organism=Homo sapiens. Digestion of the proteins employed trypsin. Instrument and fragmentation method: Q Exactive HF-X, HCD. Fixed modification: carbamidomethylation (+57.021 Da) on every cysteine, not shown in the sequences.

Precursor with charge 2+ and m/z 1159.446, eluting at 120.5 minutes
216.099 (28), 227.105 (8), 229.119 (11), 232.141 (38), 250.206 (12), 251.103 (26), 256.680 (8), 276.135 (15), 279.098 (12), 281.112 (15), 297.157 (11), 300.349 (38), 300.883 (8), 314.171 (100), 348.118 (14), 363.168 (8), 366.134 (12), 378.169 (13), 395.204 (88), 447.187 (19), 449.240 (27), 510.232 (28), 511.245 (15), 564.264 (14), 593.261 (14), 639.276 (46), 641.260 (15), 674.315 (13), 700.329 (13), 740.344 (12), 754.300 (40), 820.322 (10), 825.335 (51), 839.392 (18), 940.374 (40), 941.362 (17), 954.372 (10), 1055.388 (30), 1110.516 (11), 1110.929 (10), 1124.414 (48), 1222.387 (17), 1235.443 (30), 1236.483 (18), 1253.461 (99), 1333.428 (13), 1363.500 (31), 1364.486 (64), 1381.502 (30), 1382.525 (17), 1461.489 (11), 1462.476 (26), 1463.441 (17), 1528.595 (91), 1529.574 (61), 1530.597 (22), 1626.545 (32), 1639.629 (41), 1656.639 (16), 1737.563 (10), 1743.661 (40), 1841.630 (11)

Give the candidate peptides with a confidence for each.
VVDYSQFQES[+79.9663]DDADEDYGR
Probability: 0.99

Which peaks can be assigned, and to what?
232.141 -> y(2)+, 395.204 -> y(3)+, 510.232 -> y(4)+, 639.276 -> y(5)+, 754.300 -> y(6)+, 825.335 -> y(7)+, 940.374 -> y(8)+, 1055.388 -> y(9)+, 1222.387 -> y(10)+, 1626.545 -> y(13)+, 1841.630 -> y(15)+, 314.171 -> b(3)+, 564.264 -> b(5)+, 839.392 -> b(7)+, 1124.414 -> y(10)-H3PO4+, 1253.461 -> y(11)-H3PO4+, 1333.428 -> y(11)-H2O+, 1381.502 -> y(12)-H3PO4+, 1461.489 -> y(12)-H2O+, 1462.476 -> y(12)-NH3+, 1528.595 -> y(13)-H3PO4+, 1656.639 -> y(14)-H3PO4+, 1743.661 -> y(15)-H3PO4+, 674.315 -> b(6)-H2O+, 216.099 -> internal SQ, 251.103 -> internal YS, 276.135 -> internal QF, 279.098 -> internal DY, 363.168 -> internal SQF

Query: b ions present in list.
b3, b5 and b7.